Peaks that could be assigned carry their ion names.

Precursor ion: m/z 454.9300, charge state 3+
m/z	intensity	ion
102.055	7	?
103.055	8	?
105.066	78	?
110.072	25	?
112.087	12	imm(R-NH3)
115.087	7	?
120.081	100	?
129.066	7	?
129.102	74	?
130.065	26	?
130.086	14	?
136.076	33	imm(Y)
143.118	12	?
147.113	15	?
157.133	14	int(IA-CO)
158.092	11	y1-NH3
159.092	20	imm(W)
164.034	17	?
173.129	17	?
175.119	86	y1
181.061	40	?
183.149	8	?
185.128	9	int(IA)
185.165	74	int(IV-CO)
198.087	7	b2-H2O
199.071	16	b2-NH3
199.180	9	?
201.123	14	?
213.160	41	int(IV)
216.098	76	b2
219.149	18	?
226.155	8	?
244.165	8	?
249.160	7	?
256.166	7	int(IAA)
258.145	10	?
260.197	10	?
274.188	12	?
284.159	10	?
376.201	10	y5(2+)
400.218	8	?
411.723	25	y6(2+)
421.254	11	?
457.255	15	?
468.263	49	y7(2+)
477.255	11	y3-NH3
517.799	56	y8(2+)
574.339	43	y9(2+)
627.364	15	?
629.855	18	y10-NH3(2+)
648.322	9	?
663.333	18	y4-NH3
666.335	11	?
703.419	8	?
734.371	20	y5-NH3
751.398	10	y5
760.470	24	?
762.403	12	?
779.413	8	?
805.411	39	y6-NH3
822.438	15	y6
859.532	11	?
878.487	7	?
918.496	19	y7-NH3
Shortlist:
* SQIVIAAWYRR (0.90)
Modified residues: none | Cleavages seen: 6 of 10 | Protein match: Unconventional myosin-Ib (MYO1B, O43795) | Measured neutral mass: 1361.768 Da | Residues whose order the peaks leave open: S1-Q2, A7-R10

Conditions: Sample source (organism): Homo sapiens. Conditions of this sample: material: primary fibroblasts; treatment: untreated control; extract: cytoplasmic fraction; method: LC-MS/MS data-dependent, Q Exactive, label-free. Digestion of the proteins employed trypsin. Precursor fragmentation: HCD.